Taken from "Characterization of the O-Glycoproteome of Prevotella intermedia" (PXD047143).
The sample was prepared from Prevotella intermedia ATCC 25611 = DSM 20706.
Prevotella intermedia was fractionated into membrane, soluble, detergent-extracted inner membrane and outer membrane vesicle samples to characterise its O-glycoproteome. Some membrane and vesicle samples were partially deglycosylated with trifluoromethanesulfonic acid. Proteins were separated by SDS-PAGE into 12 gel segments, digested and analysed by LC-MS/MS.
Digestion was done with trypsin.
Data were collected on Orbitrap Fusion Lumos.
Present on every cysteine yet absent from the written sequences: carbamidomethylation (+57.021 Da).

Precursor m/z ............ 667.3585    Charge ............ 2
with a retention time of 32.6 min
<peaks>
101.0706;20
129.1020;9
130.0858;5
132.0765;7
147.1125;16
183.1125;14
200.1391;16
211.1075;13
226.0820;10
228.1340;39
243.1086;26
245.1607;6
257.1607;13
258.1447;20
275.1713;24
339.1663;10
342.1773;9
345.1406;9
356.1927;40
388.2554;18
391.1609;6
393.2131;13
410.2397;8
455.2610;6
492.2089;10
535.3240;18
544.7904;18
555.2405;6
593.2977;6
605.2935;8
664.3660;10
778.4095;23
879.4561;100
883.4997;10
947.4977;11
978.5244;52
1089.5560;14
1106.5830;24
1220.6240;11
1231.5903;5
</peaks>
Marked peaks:
147.1125,y1
275.1713,y2
388.2554,y3
535.3240,y4
664.3660,y5
778.4095,y6
879.4561,y7
978.5244,y8
1106.5830,y9
1220.6240,y10
228.1340,b2
356.1927,b3
455.2610,b4
129.1020,y1-H2O
130.0858,y1-NH3
257.1607,y2-H2O
258.1447,y2-NH3
1089.5560,y9-NH3
544.7904,y9-H2O^2+
211.1075,b2-NH3
339.1663,b3-NH3
200.1391,a2
243.1086,internal NQ
342.1773,internal NQV
345.1406,internal TNE
391.1609,internal NEF
492.2089,internal TNEF
101.0706,Imm-Q
Leading candidate: INQVTNEFIQK (prob. 0.99)
PTMs: none | Calculated mass: 1332.7038 Da | Share of listed intensity explained: 85% | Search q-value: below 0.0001 | Source protein: RNA polymerase sigma factor RpoD (CLI71_08995, A0A0H5B938) | Protein positions: 141-151 | Organism: Prevotella intermedia | Measured neutral mass: 1332.702 Da | Order taken from the database: none